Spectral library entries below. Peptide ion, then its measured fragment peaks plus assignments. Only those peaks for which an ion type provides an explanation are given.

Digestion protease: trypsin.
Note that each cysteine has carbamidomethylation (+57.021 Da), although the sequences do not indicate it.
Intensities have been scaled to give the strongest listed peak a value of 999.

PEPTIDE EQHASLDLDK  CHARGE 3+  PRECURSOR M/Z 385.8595
84.05   251 [immonium E-H2O]
84.08   515 [immonium K-NH3]
86.10   999 [immonium L/I]
88.04   124 [immonium D]
101.07   157 [immonium Q]
101.11   14 [immonium K]
102.06   61 [a1]
110.07   550 [immonium H]
129.10   556 [y1-H2O]
130.09   453 [y1-NH3]
147.11   634 [y1]
183.11   23 [int. SL-H2O]
201.12   199 [int. SL]
209.10   12 [int. HA]
229.12   55 [int. LD]
244.13   36 [y2-H2O]
245.11   46 [y2-NH3]
262.14   451 [y2]
342.20   26 [int. LDL]
375.22   292 [y3]
377.16   175 [b3-H2O]
395.17   21 [b3]
448.20   220 [b4-H2O]
490.25   510 [y4]
505.26   13 [y9-NH3^2+]
535.23   474 [b5-H2O]
603.34   26 [y5]
648.32   18 [b6-H2O]
Reliability: almost certain

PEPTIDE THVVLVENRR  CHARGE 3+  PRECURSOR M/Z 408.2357
84.04   55 [immonium E-H2O]
86.10   152 [immonium L/I]
110.07   111 [immonium H]
175.11   146 [y1]
211.12   72 [a2]
221.10   54 [b2-H2O]
239.11   362 [b2]
320.18   45 [b3-H2O]
338.18   180 [b3]
402.23   40 [precursor-H2O^3+]
428.23   76 [y3-NH3]
437.25   41 [b4]
445.26   42 [y3]
574.30   61 [y4]
656.34   55 [y5-NH3]
673.36   36 [y5]
769.43   96 [y6-NH3]
786.45   38 [y6]
885.52   14 [y7]
984.60   999 [y8]
1121.64   319 [y9]
Reliability: almost certain